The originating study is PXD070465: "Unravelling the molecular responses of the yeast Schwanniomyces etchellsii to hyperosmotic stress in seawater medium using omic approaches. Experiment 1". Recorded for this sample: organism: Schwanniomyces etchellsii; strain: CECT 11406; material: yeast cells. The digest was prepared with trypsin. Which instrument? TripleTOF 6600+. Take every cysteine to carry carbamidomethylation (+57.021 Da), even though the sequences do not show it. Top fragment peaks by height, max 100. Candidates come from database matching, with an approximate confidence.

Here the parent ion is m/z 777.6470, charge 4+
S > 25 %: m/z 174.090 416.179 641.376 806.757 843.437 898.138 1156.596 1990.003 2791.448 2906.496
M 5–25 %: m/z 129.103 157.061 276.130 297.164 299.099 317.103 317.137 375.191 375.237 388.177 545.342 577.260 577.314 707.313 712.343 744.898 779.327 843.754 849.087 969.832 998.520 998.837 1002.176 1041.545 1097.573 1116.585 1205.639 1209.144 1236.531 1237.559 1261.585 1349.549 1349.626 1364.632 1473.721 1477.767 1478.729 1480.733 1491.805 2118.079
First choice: NSDVFQSVIKPSTSEGFKDGETLPLQQR (prob. 90%)
PTMs: none; Elemental formula: C135H215N37O47; Theoretical neutral mass: 3106.5571 Da; Precursor error: +0.6 ppm; Matched intensity: 44%; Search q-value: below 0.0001
Peaks accounted for:
m/z 898.138: y24+++
m/z 641.376: y5
m/z 174.090: a2
m/z 2906.496: y26
m/z 416.179: b4
m/z 1156.596: y10
m/z 1990.003: y18
m/z 2791.448: y25
m/z 299.099: b3-H2O
m/z 744.898: y13++
m/z 998.520: y27+++
m/z 1209.144: y22++
m/z 2118.079: y19
m/z 1473.721: b14-NH3